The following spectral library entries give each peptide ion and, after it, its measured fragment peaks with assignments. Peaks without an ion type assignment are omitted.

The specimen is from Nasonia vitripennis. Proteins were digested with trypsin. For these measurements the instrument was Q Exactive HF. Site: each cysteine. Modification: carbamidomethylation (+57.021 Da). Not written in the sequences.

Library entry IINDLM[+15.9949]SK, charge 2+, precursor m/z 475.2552
86.097:100 = imm L/I
199.180:49 = a2
129.102:27 = y1-H2O
723.333:21 = y6
147.113:14 = y1
659.336:13 = y6-CH4SO
84.081:11 = imm K-NH3
227.175:10 = b2
130.086:7 = y1-NH3
234.144:6 = y2
494.266:5 = y4
88.040:5 = imm D
381.182:5 = y3
104.053:4 = imm M
87.056:3 = imm N
343.160:3 = internal IND
772.418:3 = y7-CH4SO
Conf.: 0.99

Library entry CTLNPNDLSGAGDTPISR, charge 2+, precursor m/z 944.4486
1399.680:100 = y14
960.473:46 = y10
573.335:37 = y5
262.085:33 = b2
357.158:26 = b3-H2O
873.444:25 = y9
489.212:22 = b4
1513.726:22 = y15
700.344:21 = y14++
1073.559:21 = y11
375.168:21 = b3
472.287:21 = y4
745.379:19 = y7
244.074:16 = b2-H2O
234.090:13 = a2
1188.584:12 = y12
175.119:10 = y1
1382.672:10 = y14-H2O isotope
262.151:9 = y2
1381.670:8 = y14-H2O
133.043:8 = a1
928.423:7 = b8
327.128:7 = internal PND
461.218:6 = a4
798.308:6 = b7-NH3
816.420:6 = y8
691.832:5 = y14-NH3++
1626.792:5 = y16
228.134:5 = internal LN
757.359:5 = y15++
471.203:5 = b4-H2O
911.391:3 = b8-NH3
440.214:3 = internal PNDL
347.175:3 = a3
942.468:2 = y10-H2O
212.103:2 = internal NP
229.119:2 = internal DL
Conf.: 0.99

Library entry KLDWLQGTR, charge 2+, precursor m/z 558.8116
84.081:100 = imm K-NH3
875.436:92 = y7
760.409:54 = y6
988.520:53 = y8
86.097:38 = imm L/I
574.328:26 = y5
461.245:23 = y4
550.298:21 = precursor-NH3++
357.213:17 = b3
159.076:17 = internal GT
333.187:14 = y3
175.119:14 = y1
242.187:13 = b2
101.108:12 = a1
224.174:10 = b2-H2O
340.187:6 = b3-NH3
225.159:6 = b2-NH3
339.203:5 = b3-H2O
159.091:5 = imm W
444.222:5 = y4-NH3
549.806:5 = precursor-H2O++
214.191:4 = a2
302.114:3 = internal DW
84.045:2 = imm Q-NH3
858.405:2 = y7-NH3
316.161:2 = y3-NH3
656.370:2 = b5
88.039:2 = imm D
Conf.: 0.99